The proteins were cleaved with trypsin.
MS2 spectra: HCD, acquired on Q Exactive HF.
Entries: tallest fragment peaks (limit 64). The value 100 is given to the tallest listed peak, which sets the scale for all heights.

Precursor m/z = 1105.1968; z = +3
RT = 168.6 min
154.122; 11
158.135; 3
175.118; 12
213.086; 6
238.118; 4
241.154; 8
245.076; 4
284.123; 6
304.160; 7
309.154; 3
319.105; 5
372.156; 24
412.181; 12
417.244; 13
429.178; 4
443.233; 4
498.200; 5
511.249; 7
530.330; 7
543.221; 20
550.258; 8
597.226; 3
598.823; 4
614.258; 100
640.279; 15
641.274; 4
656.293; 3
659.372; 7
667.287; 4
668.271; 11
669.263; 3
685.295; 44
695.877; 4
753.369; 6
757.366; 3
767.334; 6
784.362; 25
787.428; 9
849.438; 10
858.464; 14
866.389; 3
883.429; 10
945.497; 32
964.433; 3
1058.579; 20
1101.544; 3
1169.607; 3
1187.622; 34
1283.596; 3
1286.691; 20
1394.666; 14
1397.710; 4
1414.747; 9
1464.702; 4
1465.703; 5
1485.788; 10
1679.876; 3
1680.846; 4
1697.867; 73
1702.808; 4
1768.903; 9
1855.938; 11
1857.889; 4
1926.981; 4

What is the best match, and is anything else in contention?
1. QLMGNAAVVADESTASAPDAQVELSAQEILER	fairly high, 90%

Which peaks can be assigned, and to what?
{"175.12": "y1", "213.09": "PD internal", "245.08": "DE internal", "284.12": "APD internal", "304.16": "y2", "412.18": "PDAQ internal", "417.24": "y3", "511.25": "PDAQV internal", "530.33": "y4", "659.37": "y5", "787.43": "y6", "849.44": "y15++", "858.46": "y7", "945.50": "y8", "1058.58": "y9", "1169.61": "y10-H2O", "1187.62": "y10", "1286.69": "y11", "1414.75": "y12", "1485.79": "y13", "1680.85": "y15-NH3", "1697.87": "y15", "1768.90": "y16", "1855.94": "y17", "1926.98": "y18"}

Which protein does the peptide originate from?
Protein phosphatase (CHLRE_06g256300v5, A8HY41), residues 172 to 203.

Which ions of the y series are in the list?
y1, y2, y3, y4, y5, y6, y7, y8, y9, y10, y11, y12, y13, y15, y16, y17 and y18.

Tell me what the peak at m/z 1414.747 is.
The annotation at m/z 1414.747 is y12, which stands for the last 12 residues (QVELSAQEILER), charge 1+.

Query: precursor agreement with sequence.
Error -13.8 ppm vs. calculated m/z 1105.2121.